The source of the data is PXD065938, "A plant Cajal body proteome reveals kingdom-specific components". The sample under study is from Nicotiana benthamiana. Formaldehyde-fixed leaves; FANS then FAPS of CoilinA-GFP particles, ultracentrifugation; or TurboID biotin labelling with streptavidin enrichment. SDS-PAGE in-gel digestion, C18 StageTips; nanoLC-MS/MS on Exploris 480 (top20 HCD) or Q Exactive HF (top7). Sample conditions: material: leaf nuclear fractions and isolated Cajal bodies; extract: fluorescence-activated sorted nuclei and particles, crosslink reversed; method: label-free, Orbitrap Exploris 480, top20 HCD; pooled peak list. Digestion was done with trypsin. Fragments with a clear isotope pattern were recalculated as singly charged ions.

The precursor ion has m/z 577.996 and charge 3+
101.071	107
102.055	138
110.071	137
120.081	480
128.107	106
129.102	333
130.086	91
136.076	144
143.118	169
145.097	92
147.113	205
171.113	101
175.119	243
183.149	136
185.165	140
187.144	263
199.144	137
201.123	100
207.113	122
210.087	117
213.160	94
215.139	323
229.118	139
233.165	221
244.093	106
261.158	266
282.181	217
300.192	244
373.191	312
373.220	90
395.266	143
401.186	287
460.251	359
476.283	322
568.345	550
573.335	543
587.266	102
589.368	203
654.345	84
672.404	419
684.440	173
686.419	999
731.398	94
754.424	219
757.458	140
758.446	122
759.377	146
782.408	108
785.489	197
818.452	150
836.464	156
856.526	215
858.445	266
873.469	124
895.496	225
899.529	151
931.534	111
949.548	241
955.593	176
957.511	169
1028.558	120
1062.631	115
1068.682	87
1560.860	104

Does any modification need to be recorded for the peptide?
No modification to report.

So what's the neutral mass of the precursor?
Taking the proton mass 1.00728 off the m/z and then multiplying by 3 gives 1730.966 Da.

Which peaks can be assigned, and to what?
175.119: y1
476.283: y4
589.368: y5
686.419: y6
757.458: y7
856.526: y8
955.593: y9
1068.682: y10
244.093: b2
759.377: b7-H2O
858.445: b8-H2O
957.511: b9-H2O
1028.558: b10-H2O
102.055: a1
282.181: internal-APL
110.071: H immonium

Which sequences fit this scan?
* ENVSPHLVVAPLSTLR (confidence 99%)

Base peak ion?
m/z: 686.419 | Ion: y6 | Description: the last 6 residues (PLSTLR), charge 1+